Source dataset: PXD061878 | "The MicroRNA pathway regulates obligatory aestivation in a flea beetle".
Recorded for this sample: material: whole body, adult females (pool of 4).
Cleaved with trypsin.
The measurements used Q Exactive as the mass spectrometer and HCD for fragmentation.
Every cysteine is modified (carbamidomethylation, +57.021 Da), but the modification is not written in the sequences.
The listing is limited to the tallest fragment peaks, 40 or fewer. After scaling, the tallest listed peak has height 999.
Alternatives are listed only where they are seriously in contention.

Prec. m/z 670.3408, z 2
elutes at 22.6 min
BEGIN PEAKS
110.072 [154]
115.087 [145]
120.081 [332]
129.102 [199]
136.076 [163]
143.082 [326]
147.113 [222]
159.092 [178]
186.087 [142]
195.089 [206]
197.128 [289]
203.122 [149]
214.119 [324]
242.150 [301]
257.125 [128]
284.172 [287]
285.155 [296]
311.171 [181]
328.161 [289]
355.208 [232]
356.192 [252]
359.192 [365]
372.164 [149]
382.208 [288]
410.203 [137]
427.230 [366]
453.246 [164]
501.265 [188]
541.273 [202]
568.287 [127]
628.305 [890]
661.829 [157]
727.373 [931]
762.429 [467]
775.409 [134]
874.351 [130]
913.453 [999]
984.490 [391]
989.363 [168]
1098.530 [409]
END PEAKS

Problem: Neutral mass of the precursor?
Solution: 1338.667 Da = 2 × (m/z − 1.00728).

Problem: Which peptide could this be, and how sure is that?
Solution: AAVNAWVSADAHK
Confidence in the match: very high, 99%
Also possible: nothing close

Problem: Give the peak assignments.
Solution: 147.113 [y1]; 284.172 [y2]; 355.208 [y3]; 541.273 [y5]; 628.305 [y6]; 727.373 [y7]; 913.453 [y8]; 984.490 [y9]; 1098.530 [y10]; 143.082 [b2]; 242.150 [b3]; 356.192 [b4]; 427.230 [b5]; 129.102 [y1-H2O]; 410.203 [b5-NH3]; 115.087 [a2]; 661.829 [parent-NH3²⁺]; 186.087 [int. NA]; 214.119 [int. VN]; 285.155 [int. AVN]; 372.164 [int. NAW]; 110.072 [imm H]; 159.092 [imm W]

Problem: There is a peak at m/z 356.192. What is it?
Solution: m/z 356.192 is due to b4, that is, the first 4 residues (AAVN), charge 1+.

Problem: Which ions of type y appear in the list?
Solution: y1, y2, y3, y5, y6, y7, y8, y9 and y10.

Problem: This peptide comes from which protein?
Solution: Apolipophorin (PSYICH_LOCUS3168, A0A9P0CET2), residues 2181 to 2193.

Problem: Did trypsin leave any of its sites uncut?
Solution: Missed sites: 0.